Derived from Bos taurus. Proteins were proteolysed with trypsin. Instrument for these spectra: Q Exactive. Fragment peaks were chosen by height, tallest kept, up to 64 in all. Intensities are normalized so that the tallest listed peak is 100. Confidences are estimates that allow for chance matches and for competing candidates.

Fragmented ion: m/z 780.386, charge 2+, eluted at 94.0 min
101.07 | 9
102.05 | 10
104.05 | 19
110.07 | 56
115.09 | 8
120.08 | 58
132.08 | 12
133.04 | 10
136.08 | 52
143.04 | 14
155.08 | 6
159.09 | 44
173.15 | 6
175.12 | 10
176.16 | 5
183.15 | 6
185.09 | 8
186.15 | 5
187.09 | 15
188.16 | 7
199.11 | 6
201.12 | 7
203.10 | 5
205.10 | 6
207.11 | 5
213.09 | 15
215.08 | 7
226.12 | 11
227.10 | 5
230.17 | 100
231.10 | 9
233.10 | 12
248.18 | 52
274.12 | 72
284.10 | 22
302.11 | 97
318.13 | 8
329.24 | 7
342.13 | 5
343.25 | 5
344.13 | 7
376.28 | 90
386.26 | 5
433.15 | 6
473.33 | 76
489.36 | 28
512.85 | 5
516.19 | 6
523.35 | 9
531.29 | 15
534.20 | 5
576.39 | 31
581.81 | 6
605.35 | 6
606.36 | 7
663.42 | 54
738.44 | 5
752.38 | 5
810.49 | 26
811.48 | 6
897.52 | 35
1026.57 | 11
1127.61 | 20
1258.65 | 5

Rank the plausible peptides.
DWMTESFSSLK[+229.1629]
Match probability: 99%

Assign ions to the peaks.
* 376.28 = y1
* 489.36 = y2
* 576.39 = y3
* 663.42 = y4
* 810.49 = y5
* 897.52 = y6
* 1026.57 = y7
* 1127.61 = y8
* 1258.65 = y9
* 302.11 = b2
* 433.15 = b3
* 534.20 = b4
* 284.10 = b2-H2O
* 516.19 = b4-H2O
* 274.12 = a2
* 201.12 = internal-SL
* 203.10 = internal-TE-CO
* 205.10 = internal-MT-CO
* 213.09 = internal-TE-H2O
* 215.08 = internal-MT-H2O
* 231.10 = internal-TE
* 233.10 = internal-MT
* 318.13 = internal-WM
* 102.05 = imm(E)
* 104.05 = imm(M)
* 120.08 = imm(F)
* 159.09 = imm(W)
* 230.17 = whole tag

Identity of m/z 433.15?
m/z 433.15 = b3; the first 3 residues (DWM), charge 1+.

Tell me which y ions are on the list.
y1, y2, y3, y4, y5, y6, y7, y8 and y9.

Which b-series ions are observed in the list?
b2, b3 and b4.

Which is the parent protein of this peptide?
Apolipoprotein C-III (APOC3, P19035), residues 61 to 71.